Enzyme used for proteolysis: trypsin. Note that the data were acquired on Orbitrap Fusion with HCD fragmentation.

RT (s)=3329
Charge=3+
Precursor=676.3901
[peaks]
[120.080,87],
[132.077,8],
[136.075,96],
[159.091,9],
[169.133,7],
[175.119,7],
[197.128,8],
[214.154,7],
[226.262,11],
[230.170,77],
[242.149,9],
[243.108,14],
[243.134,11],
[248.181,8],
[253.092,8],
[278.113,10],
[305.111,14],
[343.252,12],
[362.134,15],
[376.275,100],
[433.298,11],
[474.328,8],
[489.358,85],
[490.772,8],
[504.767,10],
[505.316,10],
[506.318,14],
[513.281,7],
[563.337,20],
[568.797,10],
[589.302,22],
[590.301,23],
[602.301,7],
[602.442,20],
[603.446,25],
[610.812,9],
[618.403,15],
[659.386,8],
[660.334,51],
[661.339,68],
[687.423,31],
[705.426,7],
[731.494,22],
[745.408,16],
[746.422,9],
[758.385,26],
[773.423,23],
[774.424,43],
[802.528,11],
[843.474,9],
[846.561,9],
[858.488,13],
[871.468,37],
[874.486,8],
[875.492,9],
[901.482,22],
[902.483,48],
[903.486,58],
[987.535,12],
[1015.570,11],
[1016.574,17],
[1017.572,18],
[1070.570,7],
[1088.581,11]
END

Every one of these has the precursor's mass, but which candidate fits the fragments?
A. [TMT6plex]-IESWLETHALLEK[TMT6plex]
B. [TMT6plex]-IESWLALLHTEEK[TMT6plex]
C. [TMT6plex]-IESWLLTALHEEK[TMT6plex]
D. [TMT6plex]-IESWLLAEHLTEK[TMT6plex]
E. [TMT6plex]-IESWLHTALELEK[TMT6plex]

A, which is [TMT6plex]-IESWLETHALLEK[TMT6plex]. b and y ions matched in the spectrum: 10 for A, 5 for B, 5 for C, 5 for D and 6 for E.

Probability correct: 0.99
Explained peaks: y1 = 376.275 | y2 = 505.316 | y3 = 618.403 | y4 = 731.494 | y5 = 802.528 | b1 = 343.252 | b4 = 745.408 | b5 = 858.488 | b6 = 987.535 | b7 = 1088.581 | b7-H2O = 1070.570 | imm. W = 159.091 | cleaved tag = 230.170